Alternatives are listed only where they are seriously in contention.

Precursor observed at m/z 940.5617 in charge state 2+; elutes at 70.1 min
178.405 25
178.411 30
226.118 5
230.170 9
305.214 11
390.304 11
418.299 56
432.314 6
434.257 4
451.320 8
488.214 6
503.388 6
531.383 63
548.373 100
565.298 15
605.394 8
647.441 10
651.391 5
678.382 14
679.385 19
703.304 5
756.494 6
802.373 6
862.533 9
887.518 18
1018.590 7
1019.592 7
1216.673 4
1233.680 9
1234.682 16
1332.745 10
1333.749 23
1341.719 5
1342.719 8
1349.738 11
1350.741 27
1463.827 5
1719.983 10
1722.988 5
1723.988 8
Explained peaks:
m/z 451.320: y1 +K[+304.2071]
m/z 548.373: y2 +P
m/z 647.441: y3 +V
m/z 862.533: y5 +SQ
m/z 1349.738: y9
m/z 418.299: b1 +[+304.2071]-L
m/z 531.383: b2 +L
m/z 756.494: b4 +PQ
m/z 1018.590: b6 +FD
m/z 1233.680: b8 +SQ
m/z 1332.745: b9 +V
m/z 1234.682: y8-H2O
m/z 390.304: a1
m/z 503.388: a2
m/z 226.118: internal PQ
m/z 488.214: internal PQFD
m/z 703.304: internal PQFDSQ
m/z 305.214: cleaved tag
m/z 1019.592: b6+i
Top candidate: [+304.2071]-LLPQFDSQVPK[+304.2071] - confident
Precursor mass error: +1.3 ppm
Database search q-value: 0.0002
Source protein: Protein EURL homolog (EURL, Q9NYK6)
Location: 131-141
Species: Homo sapiens
Measured neutral mass: 1879.109 Da
Residues whose order the peaks leave open: P3-Q4, F5-D6, S7-Q8

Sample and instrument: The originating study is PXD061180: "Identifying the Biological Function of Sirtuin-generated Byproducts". Taxonomy: Homo sapiens. Conditions of this sample: strain: HCT116; material: cell lysate; extract: soluble fraction after 48-58 °C heat gradient; multiplexed treatments: water control, O-acetyl-ADP-ribose, ADP-ribose, nicotinamide, NAD, AMP (1 mM each). The proteins had been digested by trypsin. MS2 spectra: HCD, acquired on Orbitrap Fusion Lumos.